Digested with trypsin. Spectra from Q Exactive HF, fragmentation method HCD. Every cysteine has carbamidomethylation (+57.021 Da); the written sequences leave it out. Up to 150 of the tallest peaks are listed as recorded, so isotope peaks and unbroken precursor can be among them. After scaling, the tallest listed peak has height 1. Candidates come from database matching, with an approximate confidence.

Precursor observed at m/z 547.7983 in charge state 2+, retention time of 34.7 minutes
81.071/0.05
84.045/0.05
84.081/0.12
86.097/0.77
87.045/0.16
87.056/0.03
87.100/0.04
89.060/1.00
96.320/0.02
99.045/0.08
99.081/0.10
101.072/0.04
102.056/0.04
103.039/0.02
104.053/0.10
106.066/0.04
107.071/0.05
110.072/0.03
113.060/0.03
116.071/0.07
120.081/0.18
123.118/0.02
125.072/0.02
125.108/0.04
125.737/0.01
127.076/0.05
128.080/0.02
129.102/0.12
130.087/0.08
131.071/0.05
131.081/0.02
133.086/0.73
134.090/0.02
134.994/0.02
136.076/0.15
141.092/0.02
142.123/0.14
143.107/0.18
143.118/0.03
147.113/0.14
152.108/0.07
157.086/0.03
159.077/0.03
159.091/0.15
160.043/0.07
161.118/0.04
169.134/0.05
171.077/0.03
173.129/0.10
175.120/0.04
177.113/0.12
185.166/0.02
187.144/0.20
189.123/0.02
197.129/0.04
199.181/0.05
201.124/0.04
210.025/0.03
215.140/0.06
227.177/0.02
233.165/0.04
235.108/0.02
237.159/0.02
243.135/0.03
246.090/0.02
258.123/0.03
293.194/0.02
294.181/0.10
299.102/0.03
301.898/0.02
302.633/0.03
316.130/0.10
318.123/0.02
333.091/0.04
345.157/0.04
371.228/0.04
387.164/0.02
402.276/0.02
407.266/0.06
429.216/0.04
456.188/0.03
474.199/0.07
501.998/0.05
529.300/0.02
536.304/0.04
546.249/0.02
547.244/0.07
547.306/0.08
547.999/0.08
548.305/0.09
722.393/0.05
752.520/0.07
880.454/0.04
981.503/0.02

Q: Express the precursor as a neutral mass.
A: Mass (neutral) 1093.582 Da, computed as (m/z − 1.00728) × 2.

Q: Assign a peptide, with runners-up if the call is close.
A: LTSAWELFK (prob. 0.99)

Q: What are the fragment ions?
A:
84.05  E-H2O immonium
84.08  K-NH3 immonium
86.10  L/I immonium
87.10  L/I immonium isotope
102.06  E immonium
120.08  F immonium
129.10  y1-H2O
130.09  y1-NH3
147.11  y1
159.09  W immonium
187.14  a2
197.13  b2-H2O
215.14  b2
294.18  y2
345.16  int. SAW
387.16  int. AWE
407.27  y3
429.22  int. WEL
474.20  int. SAWE
536.30  y4
722.39  y5
880.45  y7
981.50  y8

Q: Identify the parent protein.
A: Phosphoenolpyruvate carboxylase (PF3D7_1426700, Q8ILJ7), residues 649 to 657.